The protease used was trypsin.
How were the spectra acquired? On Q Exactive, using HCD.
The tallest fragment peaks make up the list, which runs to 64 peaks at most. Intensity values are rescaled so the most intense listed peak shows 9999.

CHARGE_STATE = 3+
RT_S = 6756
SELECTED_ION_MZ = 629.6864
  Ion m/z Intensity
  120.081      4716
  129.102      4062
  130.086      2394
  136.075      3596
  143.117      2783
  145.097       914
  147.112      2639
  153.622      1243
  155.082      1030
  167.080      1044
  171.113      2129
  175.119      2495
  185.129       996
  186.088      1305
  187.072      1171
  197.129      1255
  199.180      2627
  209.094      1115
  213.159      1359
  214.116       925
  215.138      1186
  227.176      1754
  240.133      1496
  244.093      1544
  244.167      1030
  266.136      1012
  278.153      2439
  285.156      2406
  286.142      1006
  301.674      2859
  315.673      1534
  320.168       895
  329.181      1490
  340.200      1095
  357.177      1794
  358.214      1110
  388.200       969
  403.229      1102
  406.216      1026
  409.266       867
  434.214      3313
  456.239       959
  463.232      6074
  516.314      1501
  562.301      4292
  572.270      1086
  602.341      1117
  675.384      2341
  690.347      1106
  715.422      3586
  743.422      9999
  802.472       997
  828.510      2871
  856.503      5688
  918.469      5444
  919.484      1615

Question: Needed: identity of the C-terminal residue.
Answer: Lysine [K].

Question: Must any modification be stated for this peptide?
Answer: No.

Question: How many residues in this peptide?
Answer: The peptide is 17 residues long.

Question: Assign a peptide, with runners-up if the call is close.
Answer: YRNPVLLLGDAIVGQMK, near certain, 99%

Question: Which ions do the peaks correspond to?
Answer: 147.11 = y1 | 278.15 = y2 | 406.22 = y3 | 463.23 = y4 | 562.30 = y5 | 675.38 = y6 | 918.47 = y9 | 320.17 = b2 | 434.21 = b3 | 266.14 = b4++ | 315.67 = b5++ | 743.42 = b6 | 856.50 = b7 | 129.10 = y1-H2O | 130.09 = y1-NH3 | 388.20 = y3-H2O | 715.42 = a6 | 828.51 = a7 | 143.12 = int LG-CO | 171.11 = int LG | 185.13 = int AI | 186.09 = int GQ | 187.07 = int DA | 197.13 = int PV | 199.18 = int LL-CO | 213.16 = int VL | 227.18 = int LL | 244.09 = int GDA | 285.16 = int VGQ | 286.14 = int LGD | 357.18 = int LGDA | 136.08 = immonium Y

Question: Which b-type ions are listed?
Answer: b2, b3, b4, b5, b6 and b7.